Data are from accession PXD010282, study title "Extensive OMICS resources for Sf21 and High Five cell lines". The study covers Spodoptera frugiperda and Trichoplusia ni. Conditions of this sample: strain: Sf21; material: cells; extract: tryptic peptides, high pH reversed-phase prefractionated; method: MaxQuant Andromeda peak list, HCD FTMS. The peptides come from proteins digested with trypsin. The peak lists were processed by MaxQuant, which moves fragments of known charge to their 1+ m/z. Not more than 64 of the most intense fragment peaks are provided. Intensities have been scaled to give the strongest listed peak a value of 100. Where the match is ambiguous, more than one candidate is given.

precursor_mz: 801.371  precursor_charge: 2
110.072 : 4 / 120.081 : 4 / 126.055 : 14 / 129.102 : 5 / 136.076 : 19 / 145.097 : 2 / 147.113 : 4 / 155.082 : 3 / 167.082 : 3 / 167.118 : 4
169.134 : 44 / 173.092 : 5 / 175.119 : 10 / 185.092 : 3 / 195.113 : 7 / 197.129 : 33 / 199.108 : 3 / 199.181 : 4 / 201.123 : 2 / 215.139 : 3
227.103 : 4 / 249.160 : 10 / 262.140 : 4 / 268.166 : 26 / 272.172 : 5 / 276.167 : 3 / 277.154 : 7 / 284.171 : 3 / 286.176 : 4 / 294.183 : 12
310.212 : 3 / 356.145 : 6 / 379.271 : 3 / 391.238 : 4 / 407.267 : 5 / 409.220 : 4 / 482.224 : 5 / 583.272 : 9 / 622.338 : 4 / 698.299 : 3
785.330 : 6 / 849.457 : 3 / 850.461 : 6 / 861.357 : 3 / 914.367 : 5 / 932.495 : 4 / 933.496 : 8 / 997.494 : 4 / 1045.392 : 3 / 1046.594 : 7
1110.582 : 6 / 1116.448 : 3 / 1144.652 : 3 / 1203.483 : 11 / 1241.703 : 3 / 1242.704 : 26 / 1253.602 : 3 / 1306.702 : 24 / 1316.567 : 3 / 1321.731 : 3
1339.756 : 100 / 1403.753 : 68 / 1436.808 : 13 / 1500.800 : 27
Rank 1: ATLLSAMESDTGYDK [very strong]
Chemical formula: C67H108N16O27S; Bond coverage: 11 of 14; Residues whose order the peaks leave open: A1-T2, A6-M7, G12-Y13
Labelled peaks:
y1-H2O 129.102
Y immonium 136.076
a2 145.097
y1 147.113
b2-H2O 155.082
b2 173.092
y2 262.140
b3-H2O 268.166
b3 286.176
y4 482.224
y5 583.272
y6 698.299
y7 785.330
y8 914.367
y10 1116.448
y11 1203.483
y12 1316.567